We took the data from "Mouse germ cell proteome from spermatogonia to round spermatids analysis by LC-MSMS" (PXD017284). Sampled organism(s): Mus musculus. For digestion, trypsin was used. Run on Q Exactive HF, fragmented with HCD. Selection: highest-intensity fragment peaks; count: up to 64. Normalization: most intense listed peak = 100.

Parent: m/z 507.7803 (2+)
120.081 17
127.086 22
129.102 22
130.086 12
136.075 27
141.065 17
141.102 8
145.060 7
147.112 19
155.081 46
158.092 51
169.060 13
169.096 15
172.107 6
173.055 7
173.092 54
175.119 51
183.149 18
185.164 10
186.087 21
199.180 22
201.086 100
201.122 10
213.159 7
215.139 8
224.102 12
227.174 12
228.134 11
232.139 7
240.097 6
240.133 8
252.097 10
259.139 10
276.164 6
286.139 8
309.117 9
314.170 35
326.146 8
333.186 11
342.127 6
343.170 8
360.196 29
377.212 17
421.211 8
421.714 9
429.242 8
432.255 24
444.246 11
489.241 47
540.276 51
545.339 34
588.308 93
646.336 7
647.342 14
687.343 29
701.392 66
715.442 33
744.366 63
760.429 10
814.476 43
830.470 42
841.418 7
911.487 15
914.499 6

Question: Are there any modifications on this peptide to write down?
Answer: No.

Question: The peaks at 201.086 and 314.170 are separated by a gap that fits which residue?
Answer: Observed difference: 113.084. Matching residue: leucine or isoleucine (L/I). Residue mass: 113.084.

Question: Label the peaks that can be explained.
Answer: y1-NH3 (158.09); a2 (173.09); y1 (175.12); LV-CO internal (185.16); QG internal (186.09); LL-CO internal (199.18); b2 (201.09); LV internal (213.16); LL internal (227.17); y2 (232.14); b3 (314.17); y3-NH3 (343.17); y3 (360.20); y4 (489.24); y5 (588.31); y6 (701.39); y7 (814.48)

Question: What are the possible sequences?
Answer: AELLVEQGR (prob. 0.99)
Further peaks fit a co-eluting peptide: DGPGFYTTR [z=2] - b2 (173.06); y2 (276.16); y3 (377.21); y4 (540.28); y5 (687.34); y6 (744.37); y7 (841.42)